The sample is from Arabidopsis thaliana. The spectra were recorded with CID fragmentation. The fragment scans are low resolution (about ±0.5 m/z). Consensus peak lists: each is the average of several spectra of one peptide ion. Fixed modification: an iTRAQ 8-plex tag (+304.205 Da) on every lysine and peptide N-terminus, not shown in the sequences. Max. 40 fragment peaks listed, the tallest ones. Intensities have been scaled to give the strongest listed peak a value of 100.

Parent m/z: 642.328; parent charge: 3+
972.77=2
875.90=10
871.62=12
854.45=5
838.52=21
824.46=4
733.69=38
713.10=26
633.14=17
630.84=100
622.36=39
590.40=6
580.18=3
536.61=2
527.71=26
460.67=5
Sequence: FAVSEDTWNEPLGR
ID confidence: fairly high
PTMs: only the fixed ones; Chemical formula: C79[13C]7H129N22[15N]O27; Calculated monoisotopic mass: 1923.9633 Da; Bonds covered: 5 of 13; Source protein: Endoplasmin homolog (HSP90-7, Q9STX5); Species: Arabidopsis thaliana
Fragment matches: 622.36: b3; 733.69: b10-H2O 2+; 527.71: b7 2+; 838.52: b5; 871.62: y7; 875.90: b13 2+; 854.45: y7-NH3; 972.77: y8